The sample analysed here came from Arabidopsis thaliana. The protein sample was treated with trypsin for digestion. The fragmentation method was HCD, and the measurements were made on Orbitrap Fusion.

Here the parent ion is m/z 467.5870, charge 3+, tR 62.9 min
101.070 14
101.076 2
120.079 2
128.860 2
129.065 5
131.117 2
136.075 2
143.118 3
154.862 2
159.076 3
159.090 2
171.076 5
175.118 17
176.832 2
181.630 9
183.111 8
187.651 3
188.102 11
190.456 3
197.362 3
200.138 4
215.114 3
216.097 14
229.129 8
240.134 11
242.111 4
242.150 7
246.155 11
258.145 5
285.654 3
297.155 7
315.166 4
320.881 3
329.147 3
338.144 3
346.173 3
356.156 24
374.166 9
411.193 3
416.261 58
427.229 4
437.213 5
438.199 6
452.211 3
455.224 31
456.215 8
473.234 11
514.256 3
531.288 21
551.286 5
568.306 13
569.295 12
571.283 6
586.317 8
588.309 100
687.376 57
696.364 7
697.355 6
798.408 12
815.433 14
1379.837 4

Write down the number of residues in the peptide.
Its length is 14 residues.

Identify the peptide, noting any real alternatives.
NTGTVLQVGDGIAR
Match confidence: 99%
Other candidates: none found

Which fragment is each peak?
101.070 (imm Q) | 159.076 (TG internal) | 175.118 (y(1)) | 188.102 (a(2)) | 216.097 (b(2)) | 229.129 (y(2)-NH3) | 240.134 (GTV-H2O internal) | 242.150 (LQ internal) | 246.155 (y(2)) | 258.145 (GTV internal) | 285.654 (y(6)-H2O++) | 329.147 (VGDG internal) | 346.173 (a(4)) | 356.156 (b(4)-H2O) | 374.166 (b(4)) | 416.261 (y(4)) | 455.224 (b(5)-H2O) | 473.234 (b(5)) | 514.256 (y(5)-NH3) | 531.288 (y(5)) | 568.306 (b(6)-H2O) | 569.295 (b(6)-NH3) | 571.283 (y(6)-NH3) | 586.317 (b(6)) | 588.309 (y(6)) | 687.376 (y(7)) | 696.364 (b(7)-H2O) | 697.355 (b(7)-NH3) | 798.408 (y(8)-NH3) | 815.433 (y(8))

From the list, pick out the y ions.
y1, y2, y4, y5, y6, y7 and y8.

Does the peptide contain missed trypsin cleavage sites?
No site was missed.

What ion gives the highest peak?
m/z 588.309: y(6), the last 6 residues (GDGIAR), charge 1+.